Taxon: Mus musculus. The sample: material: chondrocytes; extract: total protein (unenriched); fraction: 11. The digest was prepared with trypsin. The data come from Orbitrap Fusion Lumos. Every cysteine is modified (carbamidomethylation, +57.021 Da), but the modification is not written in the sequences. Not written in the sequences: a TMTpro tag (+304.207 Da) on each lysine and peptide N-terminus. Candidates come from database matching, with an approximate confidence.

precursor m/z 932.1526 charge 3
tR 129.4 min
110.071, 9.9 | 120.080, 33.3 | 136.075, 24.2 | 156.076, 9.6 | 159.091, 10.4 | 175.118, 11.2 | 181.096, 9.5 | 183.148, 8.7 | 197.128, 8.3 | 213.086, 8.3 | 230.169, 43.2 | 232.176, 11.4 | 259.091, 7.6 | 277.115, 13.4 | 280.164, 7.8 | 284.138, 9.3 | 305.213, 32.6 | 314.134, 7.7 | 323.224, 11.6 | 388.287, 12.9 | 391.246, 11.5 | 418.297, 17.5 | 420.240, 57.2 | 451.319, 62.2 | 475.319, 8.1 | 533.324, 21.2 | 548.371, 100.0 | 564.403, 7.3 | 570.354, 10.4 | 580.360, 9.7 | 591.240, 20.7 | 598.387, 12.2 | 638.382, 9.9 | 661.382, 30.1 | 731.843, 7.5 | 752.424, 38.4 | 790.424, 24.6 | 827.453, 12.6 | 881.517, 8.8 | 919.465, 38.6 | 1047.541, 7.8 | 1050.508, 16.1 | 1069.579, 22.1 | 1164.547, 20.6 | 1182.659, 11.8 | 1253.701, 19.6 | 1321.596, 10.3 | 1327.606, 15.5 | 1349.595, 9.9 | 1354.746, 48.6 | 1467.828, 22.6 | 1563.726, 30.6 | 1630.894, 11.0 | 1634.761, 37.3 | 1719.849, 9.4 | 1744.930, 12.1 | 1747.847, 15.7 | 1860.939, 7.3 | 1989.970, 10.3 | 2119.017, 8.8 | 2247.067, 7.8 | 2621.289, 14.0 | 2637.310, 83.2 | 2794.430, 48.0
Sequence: DLQEEMNYITAIIEEQPK with a sodium ion in place of a proton (+21.982 Da); the site is not settled
Certainty: 90%
From protein: Protein farnesyltransferase/geranylgeranyltransferase type-1 subunit alpha (Fnta, Q61239)
Measured neutral mass: 2793.436 Da
Marked peaks:
y_1	451.319
y_2	548.371
y_6	1069.579
y_7	1182.659
y_8	1253.701
y_9	1354.746
y_10	1467.828
y_11	1630.894
y_12	1744.930
b_1	420.240
b_2	533.324
b_3	661.382
b_4	790.424
b_5	919.465
b_6	1050.508
b_7	1164.547
b_8	1327.606
b_14	1989.970
b_15	2119.017
b_16	2247.067
p	2794.430
internal EE	259.091
immonium Y	136.075
intact tag	305.213